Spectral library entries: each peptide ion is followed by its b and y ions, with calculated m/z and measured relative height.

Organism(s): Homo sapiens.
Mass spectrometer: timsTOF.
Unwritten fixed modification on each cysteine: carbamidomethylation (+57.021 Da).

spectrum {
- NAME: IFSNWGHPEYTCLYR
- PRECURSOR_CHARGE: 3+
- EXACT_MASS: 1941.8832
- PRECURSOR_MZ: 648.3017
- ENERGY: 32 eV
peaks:
> 261.160: 48 <b2>
> 338.182: 34 <y2>
> 348.192: 12 <b3>
> 451.266: 34 <y3>
> 462.235: 16 <b4>
> 470.227: 38 <b8++>
> 551.255: 29 <y8++>
> 611.297: 46 <y4>
> 619.785: 33 <y9++>
> 648.296: 52 <y10++>
> 648.314: 65 <b5>
> 705.336: 29 <b6>
> 712.345: 17 <y5>
> 741.335: 62 <y11++>
> 798.357: 13 <y12++>
> 841.873: 100 <y13++>
> 842.394: 54 <b7>
> 875.408: 19 <y6>
> 915.407: 29 <y14++>
> 1101.503: 49 <y8>
> 1238.562: 12 <y9>
> 1295.584: 26 <y10>
}

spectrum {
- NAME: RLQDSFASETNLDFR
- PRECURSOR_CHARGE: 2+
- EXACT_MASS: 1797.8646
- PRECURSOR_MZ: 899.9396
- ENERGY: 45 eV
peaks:
> 322.187: 100 <y2>
> 513.278: 22 <b4>
> 747.378: 10 <b6>
> 765.389: 22 <y6>
> 818.416: 46 <b7>
> 894.432: 8 <y7>
> 981.464: 32 <y8>
> 1034.490: 28 <b9>
> 1249.581: 53 <b11>
> 1286.601: 30 <y11>
> 1477.692: 12 <b13>
}

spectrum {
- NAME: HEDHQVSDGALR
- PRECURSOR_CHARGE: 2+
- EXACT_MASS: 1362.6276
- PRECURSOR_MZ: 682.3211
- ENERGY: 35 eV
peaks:
> 267.109: 33 <b2>
> 382.136: 36 <b3>
> 416.262: 70 <y4>
> 519.195: 47 <b4>
> 531.289: 43 <y5>
> 618.321: 50 <y6>
> 647.253: 38 <b5>
> 717.389: 39 <y7>
> 845.448: 100 <y8>
> 948.381: 38 <b8>
> 982.506: 49 <y9>
> 1097.533: 89 <y10>
> 1189.523: 24 <b11>
}

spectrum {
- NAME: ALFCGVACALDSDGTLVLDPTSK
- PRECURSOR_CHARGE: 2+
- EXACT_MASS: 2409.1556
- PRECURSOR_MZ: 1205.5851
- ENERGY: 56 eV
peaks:
> 432.245: 68 <y4>
> 492.228: 13 <b4>
> 547.272: 100 <y5>
> 549.249: 19 <b5>
> 648.317: 65 <b6>
> 660.356: 5 <y6>
> 719.354: 26 <b7>
> 759.425: 44 <y7>
> 872.509: 25 <y8>
> 879.385: 43 <b8>
> 950.422: 64 <b9>
> 1030.578: 30 <y10>
> 1063.506: 37 <b10>
> 1145.605: 53 <y11>
> 1178.533: 56 <b11>
> 1232.637: 32 <y12>
> 1380.592: 34 <b13>
> 1460.748: 39 <y14>
> 1531.785: 23 <y15>
}

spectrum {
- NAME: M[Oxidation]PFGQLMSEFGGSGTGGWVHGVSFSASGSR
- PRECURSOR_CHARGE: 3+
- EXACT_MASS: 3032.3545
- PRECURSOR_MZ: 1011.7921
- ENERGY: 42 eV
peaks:
> 245.095: 75 <b2>
> 392.164: 48 <b3>
> 449.185: 72 <b4>
> 564.274: 74 <y6>
> 577.244: 92 <b5>
> 690.328: 57 <b6>
> 711.342: 43 <y7>
> 798.374: 45 <y8>
> 821.368: 74 <b7>
> 824.895: 82 <y17++>
> 896.922: 87 <y19++>
> 897.442: 29 <y9>
> 908.400: 50 <b8>
> 954.464: 57 <y10>
> 998.967: 100 <y21++>
> 1037.443: 67 <b9>
> 1091.523: 38 <y11>
> 1107.004: 46 <y23++>
> 1190.591: 46 <y12>
> 1298.554: 62 <b12>
> 1321.606: 24 <y27++>
> 1358.102: 26 <b27++>
}

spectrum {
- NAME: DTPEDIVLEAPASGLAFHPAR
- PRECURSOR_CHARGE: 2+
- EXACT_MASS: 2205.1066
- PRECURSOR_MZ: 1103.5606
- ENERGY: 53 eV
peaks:
> 343.209: 37 <y3>
> 443.177: 58 <b4>
> 480.268: 50 <y4>
> 558.204: 58 <b5>
> 627.336: 75 <y5>
> 671.288: 63 <b6>
> 698.373: 41 <y6>
> 770.357: 50 <b7>
> 883.441: 100 <b8>
> 1012.483: 38 <b9>
> 1083.521: 83 <b10>
> 1123.601: 52 <y11>
> 1194.638: 44 <y12>
> 1323.680: 64 <y13>
> 1436.765: 34 <y14>
}